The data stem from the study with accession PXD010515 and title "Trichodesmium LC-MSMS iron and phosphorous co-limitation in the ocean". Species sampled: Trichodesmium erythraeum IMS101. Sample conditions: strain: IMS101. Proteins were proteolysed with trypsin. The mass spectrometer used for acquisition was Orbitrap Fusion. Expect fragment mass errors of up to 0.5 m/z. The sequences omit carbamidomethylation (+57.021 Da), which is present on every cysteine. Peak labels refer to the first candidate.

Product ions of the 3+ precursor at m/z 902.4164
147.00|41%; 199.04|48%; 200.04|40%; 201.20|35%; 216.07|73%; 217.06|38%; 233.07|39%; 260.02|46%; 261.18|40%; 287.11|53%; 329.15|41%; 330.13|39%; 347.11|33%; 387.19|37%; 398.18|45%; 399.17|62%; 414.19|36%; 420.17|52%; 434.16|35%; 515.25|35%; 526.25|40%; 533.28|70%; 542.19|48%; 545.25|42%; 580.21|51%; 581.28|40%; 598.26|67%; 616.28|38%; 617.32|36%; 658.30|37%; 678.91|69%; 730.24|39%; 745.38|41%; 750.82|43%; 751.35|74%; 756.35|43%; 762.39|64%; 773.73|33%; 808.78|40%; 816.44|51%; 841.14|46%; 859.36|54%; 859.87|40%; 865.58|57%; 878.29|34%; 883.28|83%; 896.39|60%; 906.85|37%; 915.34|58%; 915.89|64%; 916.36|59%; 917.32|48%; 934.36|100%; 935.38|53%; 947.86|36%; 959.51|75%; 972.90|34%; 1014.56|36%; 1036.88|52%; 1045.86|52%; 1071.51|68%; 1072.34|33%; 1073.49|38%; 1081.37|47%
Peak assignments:
ion	m/z
y1+	147.00
y2+	260.02
y3+	420.17
y4+	533.28
y6+	762.39
y8+	934.36
y9+	1071.51
y13++	750.82
y16++	915.89
b5+	545.25
b6+	616.28
b18++	972.90
y4-H2O+	515.25
y14++ or b15-H2O++	808.78
prec-H2O+++	896.39
y8+ 13C	935.38
y9+ 13C	1072.34
Candidates, best first:
1) ESISQAFILTDGENEHGDNDLCLK: very high, 99%
Chemical formula: C113H177N31O44S
Calculated monoisotopic mass: 2704.2286 Da
Precursor mass error: -0.5 ppm
Cleavages seen: 11 of 23
Species: Trichodesmium erythraeum
Residues the ladder does not order: E1-Q5, F7-I8, L9-D11, G12-E15, G17-D18, N19-D20